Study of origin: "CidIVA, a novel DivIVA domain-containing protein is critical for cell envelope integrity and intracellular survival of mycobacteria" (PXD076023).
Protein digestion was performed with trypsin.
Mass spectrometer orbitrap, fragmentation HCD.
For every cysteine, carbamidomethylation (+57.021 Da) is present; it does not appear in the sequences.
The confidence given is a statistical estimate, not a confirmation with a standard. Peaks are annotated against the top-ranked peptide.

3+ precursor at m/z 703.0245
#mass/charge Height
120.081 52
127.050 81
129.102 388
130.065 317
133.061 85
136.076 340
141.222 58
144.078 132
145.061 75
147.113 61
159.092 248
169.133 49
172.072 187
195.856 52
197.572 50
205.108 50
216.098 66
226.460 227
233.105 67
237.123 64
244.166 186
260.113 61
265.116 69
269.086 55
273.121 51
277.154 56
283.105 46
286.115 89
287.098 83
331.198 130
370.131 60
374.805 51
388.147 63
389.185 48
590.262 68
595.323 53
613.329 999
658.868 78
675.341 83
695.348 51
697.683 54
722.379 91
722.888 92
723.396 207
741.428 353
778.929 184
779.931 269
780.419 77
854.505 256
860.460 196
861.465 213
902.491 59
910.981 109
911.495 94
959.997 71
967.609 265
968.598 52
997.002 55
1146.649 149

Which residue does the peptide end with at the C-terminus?
It is lysine (K).

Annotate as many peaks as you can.
120.081 is immonium F, 129.102 is y1-H2O, 136.076 is immonium Y, 144.078 is a2, 147.113 is y1, 159.092 is immonium W, 172.072 is b2, 216.098 is int(NT), 237.123 is int(TY-CO), 244.166 is y2, 265.116 is int(TY), 269.086 is b3-NH3, 273.121 is int(GNT), 277.154 is int(YL), 286.115 is b3, 331.198 is y3, 595.323 is y6-H2O, 613.329 is y6, 722.888 is y12++, 741.428 is y7, 959.997 is y16-NH3++

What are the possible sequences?
NGNTYLEWFLQKPGQSPK
Assignment confidence: 0.98